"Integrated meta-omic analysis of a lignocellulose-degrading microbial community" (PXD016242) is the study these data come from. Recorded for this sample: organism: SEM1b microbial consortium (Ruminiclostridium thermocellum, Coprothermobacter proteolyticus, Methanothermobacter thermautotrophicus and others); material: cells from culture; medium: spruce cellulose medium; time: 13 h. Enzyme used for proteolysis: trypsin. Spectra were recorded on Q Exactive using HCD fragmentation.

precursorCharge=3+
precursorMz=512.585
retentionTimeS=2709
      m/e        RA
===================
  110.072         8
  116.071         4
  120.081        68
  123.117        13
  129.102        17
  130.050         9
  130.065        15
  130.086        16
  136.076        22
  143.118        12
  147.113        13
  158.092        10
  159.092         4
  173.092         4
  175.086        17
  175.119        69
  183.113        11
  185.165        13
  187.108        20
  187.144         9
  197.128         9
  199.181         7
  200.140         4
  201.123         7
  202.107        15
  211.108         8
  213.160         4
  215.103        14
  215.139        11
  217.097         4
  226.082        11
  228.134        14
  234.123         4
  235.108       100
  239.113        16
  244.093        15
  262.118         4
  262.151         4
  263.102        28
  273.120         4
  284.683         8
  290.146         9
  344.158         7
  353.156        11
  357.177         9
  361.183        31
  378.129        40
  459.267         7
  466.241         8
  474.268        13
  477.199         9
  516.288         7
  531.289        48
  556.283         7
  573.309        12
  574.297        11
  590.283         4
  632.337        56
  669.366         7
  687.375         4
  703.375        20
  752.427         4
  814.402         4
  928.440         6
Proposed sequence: N(deam)FDVLNEATGLADR [firm]
Modifications: deamidation on N1 | Monoisotopic mass: 1534.7264 Da | Bond coverage: 11 of 13 | Protein: Alkyl hydroperoxide reductase C (Cthe_1965, A3DGV4) | Position in protein: 107-120 | Protein's organism: Acetivibrio thermocellus | Order not shown by the fragments: N1-F2, N6-E7
Matched peaks: y1 (175.119) | y2 (290.146) | y3 (361.183) | y4 (474.268) | y5 (531.289) | y6 (632.337) | y7 (703.375) | b2 (263.102) | b3 (378.129) | b4 (477.199) | b5 (590.283) | y1-NH3 (158.092) | y2-NH3 (273.120) | y3-NH3 (344.158) | y8-H2O (814.402) | y9-H2O (928.440) | a2 (235.108) | int AT (173.092) | int VL-CO (185.165) | int DV-CO (187.108) | int LN-CO (200.140) | int VL (213.160) | int DV (215.103) | int NE-H2O (226.082) | int LN (228.134) | int NE (244.093) | int LNE (357.177) | imm(F) (120.081)